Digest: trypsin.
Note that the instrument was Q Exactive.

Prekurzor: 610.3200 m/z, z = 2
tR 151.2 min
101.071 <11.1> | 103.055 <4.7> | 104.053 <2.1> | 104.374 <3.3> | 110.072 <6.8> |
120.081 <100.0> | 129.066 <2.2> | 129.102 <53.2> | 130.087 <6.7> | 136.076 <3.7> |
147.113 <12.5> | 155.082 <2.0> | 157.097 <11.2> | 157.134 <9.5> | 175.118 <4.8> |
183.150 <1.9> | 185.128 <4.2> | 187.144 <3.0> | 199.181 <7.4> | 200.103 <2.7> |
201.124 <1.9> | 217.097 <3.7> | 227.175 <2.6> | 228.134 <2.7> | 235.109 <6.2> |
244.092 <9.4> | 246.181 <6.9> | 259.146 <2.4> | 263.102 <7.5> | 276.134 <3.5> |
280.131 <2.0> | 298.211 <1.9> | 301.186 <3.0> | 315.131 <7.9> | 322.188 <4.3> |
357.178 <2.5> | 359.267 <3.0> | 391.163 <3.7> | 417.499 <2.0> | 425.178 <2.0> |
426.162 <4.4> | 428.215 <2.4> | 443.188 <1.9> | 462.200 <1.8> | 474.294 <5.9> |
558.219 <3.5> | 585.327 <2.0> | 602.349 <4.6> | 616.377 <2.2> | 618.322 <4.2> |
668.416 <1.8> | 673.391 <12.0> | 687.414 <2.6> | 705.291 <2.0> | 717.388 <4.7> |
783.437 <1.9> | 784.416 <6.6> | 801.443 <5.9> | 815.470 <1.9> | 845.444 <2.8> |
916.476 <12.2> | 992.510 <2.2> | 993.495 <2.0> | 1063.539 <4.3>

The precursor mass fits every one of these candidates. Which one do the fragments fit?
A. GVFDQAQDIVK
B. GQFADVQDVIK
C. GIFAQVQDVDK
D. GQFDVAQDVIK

A, which is GVFDQAQDIVK.

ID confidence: confident
Assignments: 101.07 [Q immonium], 120.08 [F immonium], 129.10 [a2], 130.09 [y1-NH3], 147.11 [y1], 157.10 [b2], 200.10 [internal QA], 235.11 [internal FD-CO], 244.09 [internal DQ], 246.18 [y2], 263.10 [internal FD], 315.13 [internal DQA], 357.18 [internal QDI], 359.27 [y3], 391.16 [internal FDQ], 428.22 [internal AQDI], 443.19 [internal DQAQ], 462.20 [internal FDQA], 474.29 [y4], 585.33 [y5-NH3], 602.35 [y5], 673.39 [y6], 783.44 [y7-H2O], 784.42 [y7-NH3], 801.44 [y7], 916.48 [y8], 1063.54 [y9]